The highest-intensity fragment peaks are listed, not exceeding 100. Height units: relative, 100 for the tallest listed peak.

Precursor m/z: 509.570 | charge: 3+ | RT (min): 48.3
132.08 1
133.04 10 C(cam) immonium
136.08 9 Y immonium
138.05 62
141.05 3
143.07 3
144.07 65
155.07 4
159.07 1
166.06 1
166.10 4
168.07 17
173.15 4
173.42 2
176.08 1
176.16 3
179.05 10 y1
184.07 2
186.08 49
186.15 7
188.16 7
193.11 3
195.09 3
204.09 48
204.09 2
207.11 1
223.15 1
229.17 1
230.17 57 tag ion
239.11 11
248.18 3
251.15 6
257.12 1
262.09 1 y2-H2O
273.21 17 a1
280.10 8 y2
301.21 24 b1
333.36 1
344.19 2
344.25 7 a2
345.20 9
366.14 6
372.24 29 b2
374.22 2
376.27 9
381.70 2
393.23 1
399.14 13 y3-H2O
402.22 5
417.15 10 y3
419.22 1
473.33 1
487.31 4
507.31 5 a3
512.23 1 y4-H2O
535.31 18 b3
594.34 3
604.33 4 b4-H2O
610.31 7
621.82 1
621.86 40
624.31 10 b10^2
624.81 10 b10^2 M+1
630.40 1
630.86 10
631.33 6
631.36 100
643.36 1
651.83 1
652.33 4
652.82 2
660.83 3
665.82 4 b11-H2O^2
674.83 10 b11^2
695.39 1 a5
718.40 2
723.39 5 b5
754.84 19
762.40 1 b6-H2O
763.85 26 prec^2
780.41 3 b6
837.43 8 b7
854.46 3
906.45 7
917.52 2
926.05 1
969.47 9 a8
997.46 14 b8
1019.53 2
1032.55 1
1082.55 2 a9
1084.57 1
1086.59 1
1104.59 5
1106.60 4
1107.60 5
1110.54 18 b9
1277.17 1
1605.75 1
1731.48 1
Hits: {"(+229.16)-AAYSTGGC(+57.02)LHTC(+57.02)": "99%"}
Explained intensity: 37%; Cleavages seen: 10 of 11; Taxon: Homo sapiens; Termini: one end was not made by the enzyme; Residues whose order the peaks leave open: S4-T5

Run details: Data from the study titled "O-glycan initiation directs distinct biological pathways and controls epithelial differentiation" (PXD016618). The specimen is from Homo sapiens. Sample details: run type: fraction series; strain: HaCaT; material: keratinocyte cell line; extract: Jacalin lectin enriched desialylated O-glycopeptides; method: TMT10plex, Orbitrap Fusion, HCD/ETD; mixed conditions: wild type, GALNT1 knockout, GALNT2 knockout, GALNT3 knockout (three clones each); fraction: high pH fraction 3. Protease used: trypsin.